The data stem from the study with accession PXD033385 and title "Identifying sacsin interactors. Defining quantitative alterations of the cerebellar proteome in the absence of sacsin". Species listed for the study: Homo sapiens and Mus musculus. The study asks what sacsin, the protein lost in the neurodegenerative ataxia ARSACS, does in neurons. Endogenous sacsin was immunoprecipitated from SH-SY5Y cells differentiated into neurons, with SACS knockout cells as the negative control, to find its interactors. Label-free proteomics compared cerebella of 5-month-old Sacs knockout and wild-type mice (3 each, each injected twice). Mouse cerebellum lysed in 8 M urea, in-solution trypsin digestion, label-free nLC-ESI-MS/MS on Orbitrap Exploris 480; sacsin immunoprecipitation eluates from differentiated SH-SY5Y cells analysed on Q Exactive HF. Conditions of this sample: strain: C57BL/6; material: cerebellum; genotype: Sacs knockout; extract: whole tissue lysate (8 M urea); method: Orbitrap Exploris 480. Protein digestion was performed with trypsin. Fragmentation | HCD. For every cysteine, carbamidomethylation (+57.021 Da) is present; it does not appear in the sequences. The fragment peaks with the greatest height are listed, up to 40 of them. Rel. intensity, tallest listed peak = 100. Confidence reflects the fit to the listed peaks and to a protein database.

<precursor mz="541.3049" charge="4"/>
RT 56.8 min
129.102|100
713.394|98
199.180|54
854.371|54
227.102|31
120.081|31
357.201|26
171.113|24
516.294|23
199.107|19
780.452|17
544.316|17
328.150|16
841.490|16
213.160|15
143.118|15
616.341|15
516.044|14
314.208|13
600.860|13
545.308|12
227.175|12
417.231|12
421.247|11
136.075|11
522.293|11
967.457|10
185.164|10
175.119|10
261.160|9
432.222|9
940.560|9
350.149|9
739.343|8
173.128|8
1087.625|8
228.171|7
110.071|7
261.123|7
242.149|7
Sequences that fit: {"TPEFKPYVIFVKPAIQER": "99%"}
Modifications: none; Elemental formula: C104H160N24O26; Mass error: -1.4 ppm; Matched intensity: 61%; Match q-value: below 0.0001; Protein: MAGUK p55 subfamily member 3 (Mpp3, O88910); Location: 493-510; Measured neutral mass: 2161.190 Da; Residues whose order the peaks leave open: F4-K5, P6-V8, Q16-E17
Assignments:
ion	m/z
Imm-F	120.081
Imm-Y	136.075
a2+	171.113
y1+	175.119
VI-CO internal	185.164
b2+	199.107
VI internal	213.160
PE internal	227.102
VK internal	228.171
IQ internal	242.149
PY internal	261.123
IF internal	261.160
b3+	328.150
y6++	357.201
y7++	421.247
y3+	432.222
y17++++	516.044
b13+++	516.294
y9++	544.316
y4+	545.308
y10++	600.860
y5+	616.341
y6+	713.394
y13++	780.452
y7+	841.490
y8+	940.560
y9+	1087.625